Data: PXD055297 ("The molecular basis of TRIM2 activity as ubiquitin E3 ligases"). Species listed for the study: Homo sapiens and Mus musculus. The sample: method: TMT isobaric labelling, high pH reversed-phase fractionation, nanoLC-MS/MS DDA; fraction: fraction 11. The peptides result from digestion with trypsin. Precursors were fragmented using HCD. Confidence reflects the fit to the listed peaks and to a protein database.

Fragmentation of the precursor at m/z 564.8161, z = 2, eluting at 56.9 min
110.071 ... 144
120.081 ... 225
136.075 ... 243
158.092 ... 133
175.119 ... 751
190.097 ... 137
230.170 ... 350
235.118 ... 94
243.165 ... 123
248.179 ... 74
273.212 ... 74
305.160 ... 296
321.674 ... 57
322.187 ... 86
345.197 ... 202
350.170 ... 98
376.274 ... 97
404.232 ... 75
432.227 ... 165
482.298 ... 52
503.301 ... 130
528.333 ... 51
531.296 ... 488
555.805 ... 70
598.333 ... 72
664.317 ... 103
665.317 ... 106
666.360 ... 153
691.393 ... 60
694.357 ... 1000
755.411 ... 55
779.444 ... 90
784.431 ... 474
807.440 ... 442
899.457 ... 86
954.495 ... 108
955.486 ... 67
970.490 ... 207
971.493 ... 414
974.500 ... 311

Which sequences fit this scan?
[+229.1629]-DSVYIFR [99%]

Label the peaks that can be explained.
| m/z | ion |
|---|---|
| 120.081 | Imm-F |
| 136.075 | Imm-Y |
| 158.092 | y1-NH3 |
| 175.119 | y1 |
| 230.170 | cleaved tag |
| 305.160 | y2-NH3 |
| 322.187 | y2 |
| 345.197 | b1 |
| 350.170 | internal-SVY |
| 404.232 | a2 |
| 432.227 | b2 |
| 503.301 | a3 |
| 531.296 | b3 |
| 555.805 | parent-H2O²⁺ |
| 598.333 | y4 |
| 666.360 | a4 |
| 694.357 | b4 |
| 779.444 | a5 |
| 784.431 | y6 |
| 807.440 | b5 |